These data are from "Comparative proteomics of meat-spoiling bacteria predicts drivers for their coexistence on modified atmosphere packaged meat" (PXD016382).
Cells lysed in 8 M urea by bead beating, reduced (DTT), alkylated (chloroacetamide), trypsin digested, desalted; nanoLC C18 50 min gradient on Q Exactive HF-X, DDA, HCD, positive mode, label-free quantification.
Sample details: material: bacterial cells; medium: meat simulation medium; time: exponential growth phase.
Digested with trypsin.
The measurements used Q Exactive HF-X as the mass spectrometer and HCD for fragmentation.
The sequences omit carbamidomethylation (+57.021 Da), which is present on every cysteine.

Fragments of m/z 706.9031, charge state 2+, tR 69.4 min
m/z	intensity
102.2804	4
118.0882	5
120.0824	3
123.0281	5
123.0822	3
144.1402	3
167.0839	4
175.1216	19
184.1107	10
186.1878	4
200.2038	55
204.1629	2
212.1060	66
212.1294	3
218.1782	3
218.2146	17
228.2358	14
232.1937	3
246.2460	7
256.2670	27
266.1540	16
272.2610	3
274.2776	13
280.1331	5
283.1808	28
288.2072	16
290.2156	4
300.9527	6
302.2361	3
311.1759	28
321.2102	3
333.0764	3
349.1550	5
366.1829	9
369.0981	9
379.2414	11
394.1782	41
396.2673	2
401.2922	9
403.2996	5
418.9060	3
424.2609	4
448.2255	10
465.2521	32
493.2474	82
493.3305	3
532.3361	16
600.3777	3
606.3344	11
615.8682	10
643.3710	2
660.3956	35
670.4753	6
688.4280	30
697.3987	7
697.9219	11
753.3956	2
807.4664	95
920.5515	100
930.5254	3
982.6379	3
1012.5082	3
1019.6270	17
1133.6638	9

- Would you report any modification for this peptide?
  Yes, cyclisation to pyroglutamate on the N-terminus.

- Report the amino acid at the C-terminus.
  Arginine, written R.

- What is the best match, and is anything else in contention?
  * [Gln->pyro-Glu]-QAPNVLFQMLLR, confident

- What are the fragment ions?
  175.1216 is y1, 288.2072 is y2, 401.2922 is y3, 532.3361 is y4, 660.3956 is y5, 807.4664 is y6, 920.5515 is y7, 1019.6270 is y8, 1133.6638 is y9, 615.8682 is y10(2+), 280.1331 is b3, 394.1782 is b4, 493.2474 is b5, 606.3344 is b6, 1012.5082 is b9, 643.3710 is y5-17, 366.1829 is a4, 465.2521 is a5, 184.1107 is int PN-28, 212.1060 is int PN, 311.1759 is int PNV, 424.2609 is int PNVL, 120.0824 is imm F